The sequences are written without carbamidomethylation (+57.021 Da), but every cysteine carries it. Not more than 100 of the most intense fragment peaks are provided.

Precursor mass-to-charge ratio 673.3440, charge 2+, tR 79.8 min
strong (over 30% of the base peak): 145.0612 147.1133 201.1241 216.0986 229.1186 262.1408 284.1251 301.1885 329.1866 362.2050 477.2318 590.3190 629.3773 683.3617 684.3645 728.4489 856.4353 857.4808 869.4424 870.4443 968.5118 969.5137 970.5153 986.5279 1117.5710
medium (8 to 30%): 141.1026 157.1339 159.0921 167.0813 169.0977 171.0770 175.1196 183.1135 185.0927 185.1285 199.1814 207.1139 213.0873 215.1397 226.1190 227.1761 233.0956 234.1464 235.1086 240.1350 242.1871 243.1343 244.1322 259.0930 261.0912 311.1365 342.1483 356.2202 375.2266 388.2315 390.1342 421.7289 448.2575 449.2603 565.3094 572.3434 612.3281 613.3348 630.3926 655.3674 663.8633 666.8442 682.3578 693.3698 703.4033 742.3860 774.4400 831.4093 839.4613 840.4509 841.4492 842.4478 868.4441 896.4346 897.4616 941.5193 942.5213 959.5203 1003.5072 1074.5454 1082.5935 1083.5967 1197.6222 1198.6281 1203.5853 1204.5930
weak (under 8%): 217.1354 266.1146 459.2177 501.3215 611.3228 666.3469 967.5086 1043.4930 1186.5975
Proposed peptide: EVMEEVGALAAAR
Est. probability: 0.99
Alternatives: n/a
Mods: none
Share of listed intensity explained: 26%
Bonds covered: 9 of 12
Measured neutral mass: 1344.673 Da
Fragment assignments: 175.1196 (y1 +R), 388.2315 (y4 +AAA), 501.3215 (y5 +L), 572.3434 (y6 +A), 629.3773 (y7 +G), 728.4489 (y8 +V), 857.4808 (y9 +E), 986.5279 (y10 +E), 1117.5710 (y11 +M), 229.1186 (b2 +EV), 839.4613 (y9-H2O), 840.4509 (y9-NH3), 968.5118 (y10-H2O), 969.5137 (y10-NH3), 1198.6281 (y12-H2O), 342.1483 (b3-H2O), 201.1241 (a2), 390.1342 (MEE internal), 970.5153 (y10-NH3 iso1)

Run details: The sample analysed here came from Bombyx mori. Experimental condition: material: whole animal; time: pupa, day 3 post-pupation; stage: pupa. The protein sample was treated with trypsin for digestion. Tandem mass spectra were obtained on Orbitrap Exploris 480 by means of HCD fragmentation.